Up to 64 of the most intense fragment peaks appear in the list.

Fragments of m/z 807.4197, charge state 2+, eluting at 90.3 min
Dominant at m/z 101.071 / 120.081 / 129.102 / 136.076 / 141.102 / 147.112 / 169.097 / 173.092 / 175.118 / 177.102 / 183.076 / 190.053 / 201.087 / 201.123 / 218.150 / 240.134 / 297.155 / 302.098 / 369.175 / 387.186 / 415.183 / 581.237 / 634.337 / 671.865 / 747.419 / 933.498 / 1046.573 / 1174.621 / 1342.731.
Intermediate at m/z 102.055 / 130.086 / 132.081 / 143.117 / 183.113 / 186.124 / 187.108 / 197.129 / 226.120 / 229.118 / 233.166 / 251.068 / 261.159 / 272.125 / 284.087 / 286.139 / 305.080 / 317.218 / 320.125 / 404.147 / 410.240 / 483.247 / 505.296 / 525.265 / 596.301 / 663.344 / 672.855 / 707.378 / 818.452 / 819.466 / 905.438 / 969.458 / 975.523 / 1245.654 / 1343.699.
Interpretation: EAAPAQLDALESTVAK, very high, 99%
Monoisotopic mass: 1612.8308 Da; Explained intensity: 54%; Backbone bonds with an ion: 13 of 15; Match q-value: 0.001; Organism: Chlorella vulgaris; Residues whose order the peaks leave open: E1-A2, S12-T13
Interpreted peaks: 297.155 = int PAQ, 129.102 = y1-H2O, 671.865 = y13²⁺, 1046.573 = y10, 201.087 = b2, 933.498 = y9, 369.175 = b4, 201.123 = y2-NH3, 147.112 = y1, 1342.731 = y13, 218.150 = y2, 173.092 = a2, 1174.621 = y11, 240.134 = int AAP, 747.419 = y7, 183.076 = b2-H2O, 634.337 = y6, 101.071 = imm(Q), 707.378 = y14²⁺, 1245.654 = y12, 102.055 = a1, 130.086 = y1-NH3, 596.301 = int PAQLDA, 525.265 = int PAQLD, 505.296 = y5, 410.240 = int PAQL, 317.218 = y3, 272.125 = b3, 663.344 = b7-H2O, 818.452 = y8

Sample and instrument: The analysed material came from Chlorella vulgaris. Conditions of this sample: material: whole cells; treatment: spark discharge; extract: pellet; time: directly processed. The digesting enzyme was trypsin. Which instrument and fragmentation? Q Exactive and HCD.